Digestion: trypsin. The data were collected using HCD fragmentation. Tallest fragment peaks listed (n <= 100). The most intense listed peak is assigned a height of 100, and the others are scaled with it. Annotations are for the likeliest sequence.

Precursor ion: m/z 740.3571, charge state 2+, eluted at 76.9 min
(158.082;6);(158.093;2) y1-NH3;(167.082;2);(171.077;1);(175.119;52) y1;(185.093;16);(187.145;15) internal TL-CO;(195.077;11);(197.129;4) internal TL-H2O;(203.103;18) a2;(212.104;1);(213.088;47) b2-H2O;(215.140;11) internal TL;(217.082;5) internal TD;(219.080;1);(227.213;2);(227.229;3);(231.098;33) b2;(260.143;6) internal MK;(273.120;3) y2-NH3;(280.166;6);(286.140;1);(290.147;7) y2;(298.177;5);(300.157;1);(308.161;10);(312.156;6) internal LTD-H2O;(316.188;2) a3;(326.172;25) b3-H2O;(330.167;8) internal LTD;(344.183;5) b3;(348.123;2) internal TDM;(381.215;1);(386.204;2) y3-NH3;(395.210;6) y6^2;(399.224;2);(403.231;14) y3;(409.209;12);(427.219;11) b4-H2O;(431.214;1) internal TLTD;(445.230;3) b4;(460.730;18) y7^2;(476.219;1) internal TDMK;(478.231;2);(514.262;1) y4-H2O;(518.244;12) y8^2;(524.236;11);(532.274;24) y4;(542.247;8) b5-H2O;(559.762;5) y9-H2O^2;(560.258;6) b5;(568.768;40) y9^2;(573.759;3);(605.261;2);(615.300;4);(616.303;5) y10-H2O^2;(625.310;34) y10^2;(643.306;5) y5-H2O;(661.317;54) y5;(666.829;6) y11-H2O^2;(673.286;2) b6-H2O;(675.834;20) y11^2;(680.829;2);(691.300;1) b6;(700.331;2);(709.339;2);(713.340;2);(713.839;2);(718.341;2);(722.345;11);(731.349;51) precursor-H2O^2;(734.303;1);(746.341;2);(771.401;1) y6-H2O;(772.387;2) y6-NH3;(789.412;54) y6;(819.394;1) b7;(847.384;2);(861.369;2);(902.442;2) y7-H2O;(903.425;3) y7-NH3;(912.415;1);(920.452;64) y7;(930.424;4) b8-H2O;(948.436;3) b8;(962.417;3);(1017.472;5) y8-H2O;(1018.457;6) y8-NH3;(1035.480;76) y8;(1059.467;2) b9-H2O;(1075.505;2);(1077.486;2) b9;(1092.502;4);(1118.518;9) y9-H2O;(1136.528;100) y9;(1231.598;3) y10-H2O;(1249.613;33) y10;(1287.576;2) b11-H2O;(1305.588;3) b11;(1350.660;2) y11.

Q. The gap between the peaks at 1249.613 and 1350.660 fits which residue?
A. The two peaks differ by 101.047; this matches threonine (T), residue mass 101.048.

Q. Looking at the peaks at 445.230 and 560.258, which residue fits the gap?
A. gap=115.028; residue=aspartate (D); residue mass=115.027

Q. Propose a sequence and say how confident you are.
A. ETLTDMKEELDR 99%

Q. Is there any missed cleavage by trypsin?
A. Yes, 1; the enzyme did not cut after K7.

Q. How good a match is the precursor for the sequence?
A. The theoretical m/z is 740.3534, which gives an error of +5.0 ppm.

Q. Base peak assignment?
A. m/z 1136.528 is y9: the last 9 residues (TDMKEELDR), charge 1+.

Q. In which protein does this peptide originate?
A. Myosin-9 isoform X1 (myh9b, A0AC58J082), residues 1489 to 1500.